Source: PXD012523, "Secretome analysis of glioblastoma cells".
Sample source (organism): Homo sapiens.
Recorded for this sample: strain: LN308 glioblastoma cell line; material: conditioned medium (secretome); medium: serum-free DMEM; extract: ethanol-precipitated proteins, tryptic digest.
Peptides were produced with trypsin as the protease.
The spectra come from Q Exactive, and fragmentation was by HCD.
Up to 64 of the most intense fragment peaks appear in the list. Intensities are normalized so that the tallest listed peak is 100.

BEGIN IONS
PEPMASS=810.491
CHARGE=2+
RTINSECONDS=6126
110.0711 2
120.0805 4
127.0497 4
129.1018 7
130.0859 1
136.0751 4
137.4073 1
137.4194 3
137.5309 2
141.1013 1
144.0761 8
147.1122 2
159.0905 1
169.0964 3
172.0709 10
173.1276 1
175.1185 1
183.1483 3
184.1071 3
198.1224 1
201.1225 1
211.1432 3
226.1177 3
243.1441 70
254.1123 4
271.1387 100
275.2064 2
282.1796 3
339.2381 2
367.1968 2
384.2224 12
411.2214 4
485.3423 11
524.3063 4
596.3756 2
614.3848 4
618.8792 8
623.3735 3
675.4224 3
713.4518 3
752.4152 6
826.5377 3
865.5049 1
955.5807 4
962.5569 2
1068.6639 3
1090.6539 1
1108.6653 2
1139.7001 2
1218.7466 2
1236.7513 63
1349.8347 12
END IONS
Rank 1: [Carbamidomethyl]-NVIPALELVEPIKK [0.75] / other [0.25]
Observed mass: 1618.967 Da
Annotated peaks: y1-H2O 129.1018; y1-NH3 130.0859; internal-PA-CO 141.1013; a1 144.0761; y1 147.1122; internal-PA 169.0964; b1 172.0709; internal-IP-CO 183.1483; internal-IP 211.1432; a2 243.1441; b2-NH3 254.1123; b2 271.1387; y2 275.2064; internal-IPA 282.1796; internal-PIK 339.2381; b3-NH3 367.1968; b3 384.2224; internal-PALE 411.2214; y4 485.3423; internal-PALEL 524.3063; y5-H2O 596.3756; y5 614.3848; y11^2+ 618.8792; internal-PALELV 623.3735; y12^2+ 675.4224; y6 713.4518; y7 826.5377; y8 955.5807; y9 1068.6639; y10 1139.7001; y11-H2O 1218.7466; y11 1236.7513; y12 1349.8347